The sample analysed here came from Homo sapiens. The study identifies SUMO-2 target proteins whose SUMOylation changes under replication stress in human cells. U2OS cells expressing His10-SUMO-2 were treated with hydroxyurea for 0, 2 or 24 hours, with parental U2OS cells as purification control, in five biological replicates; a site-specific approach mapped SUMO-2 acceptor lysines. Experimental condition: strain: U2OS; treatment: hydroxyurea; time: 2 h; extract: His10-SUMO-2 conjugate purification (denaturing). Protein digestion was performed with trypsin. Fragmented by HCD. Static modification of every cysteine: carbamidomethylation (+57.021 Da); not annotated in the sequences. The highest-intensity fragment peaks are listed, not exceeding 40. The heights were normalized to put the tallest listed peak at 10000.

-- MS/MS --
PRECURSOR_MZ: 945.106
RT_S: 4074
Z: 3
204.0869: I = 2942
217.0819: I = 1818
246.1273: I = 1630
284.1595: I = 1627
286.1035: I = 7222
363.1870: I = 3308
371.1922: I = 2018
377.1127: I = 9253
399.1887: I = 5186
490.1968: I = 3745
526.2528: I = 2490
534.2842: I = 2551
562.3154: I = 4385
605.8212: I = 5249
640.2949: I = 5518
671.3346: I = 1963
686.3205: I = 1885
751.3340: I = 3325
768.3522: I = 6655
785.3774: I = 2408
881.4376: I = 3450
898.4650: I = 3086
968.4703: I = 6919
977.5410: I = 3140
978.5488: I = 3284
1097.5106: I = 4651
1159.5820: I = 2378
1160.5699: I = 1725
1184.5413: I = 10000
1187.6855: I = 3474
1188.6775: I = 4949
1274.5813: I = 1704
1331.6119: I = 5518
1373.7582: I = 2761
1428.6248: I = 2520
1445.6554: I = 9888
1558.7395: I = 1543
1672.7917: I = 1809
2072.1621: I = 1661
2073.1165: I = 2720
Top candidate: TDCLPVSSTAQNINFSESIQNYTDK at M+1 (strong, 90%)
Monoisotopic mass: 2831.2920 Da | Protein: RecQ-like DNA helicase BLM (BLM, P54132) | Organism: Homo sapiens | Measured neutral mass: 2832.296 Da (M+1 peak) | Order not shown by the fragments: T1-D2, P5-V6, S7-Q11, T23-K25
Fragment assignments: 363.1870 y3, 526.2528 y4, 640.2949 y5, 768.3522 y6, 881.4376 y7, 968.4703 y8, 1097.5106 y9, 1184.5413 y10, 1331.6119 y11, 1445.6554 y12, 1558.7395 y13, 1672.7917 y14, 217.0819 b2, 377.1127 b3, 490.1968 b4, 686.3205 b6, 1428.6248 y12-NH3, 284.1595 internal PVS, 371.1922 internal PVSS